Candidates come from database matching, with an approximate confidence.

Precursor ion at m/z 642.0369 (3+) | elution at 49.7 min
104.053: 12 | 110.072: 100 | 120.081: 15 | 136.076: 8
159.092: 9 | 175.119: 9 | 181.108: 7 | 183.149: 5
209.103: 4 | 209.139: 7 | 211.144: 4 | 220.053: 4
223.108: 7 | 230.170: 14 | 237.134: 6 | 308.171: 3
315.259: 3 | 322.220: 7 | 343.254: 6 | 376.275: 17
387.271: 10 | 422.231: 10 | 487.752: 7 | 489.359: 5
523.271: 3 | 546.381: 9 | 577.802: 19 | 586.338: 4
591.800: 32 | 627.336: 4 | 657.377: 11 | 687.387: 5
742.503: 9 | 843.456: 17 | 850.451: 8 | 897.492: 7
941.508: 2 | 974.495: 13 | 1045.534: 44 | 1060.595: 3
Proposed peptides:
#1 (tmt)-NLEAWMAHVPGLK(tmt) (confident)
Modifications: a TMT 6/10/11-plex tag on the N-terminus and a TMT 6/10/11-plex tag on K13
Calculated mass: 1923.0806 Da
Precursor mass error: +4.3 ppm
Cleavages seen: 10 of 12
Neutral mass: 1923.089 Da
Termini: one end was not made by the enzyme
Annotation: 104.053 is immonium M | 110.072 is immonium H | 159.092 is immonium W | 181.108 is int(AH-CO) | 209.103 is int(AH) | 209.139 is int(HV-CO) | 230.170 is tag ion | 237.134 is int(HV) | 308.171 is int(AHV) | 322.220 is y4++ | 376.275 is y1 | 489.359 is y2 | 546.381 is y3 | 586.338 is b3 | 591.800 is b8++ | 657.377 is b4 | 742.503 is y5 | 843.456 is b5 | 974.495 is b6 | 1045.534 is b7

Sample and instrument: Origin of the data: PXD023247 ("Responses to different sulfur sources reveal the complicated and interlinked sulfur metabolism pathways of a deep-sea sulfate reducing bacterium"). This sample is of Oceanidesulfovibrio marinus origin. Sample details: run type: fraction series; strain: CS1; material: cells. The proteins underwent trypsin digestion. Data were collected with HCD fragmentation on Q Exactive Plus.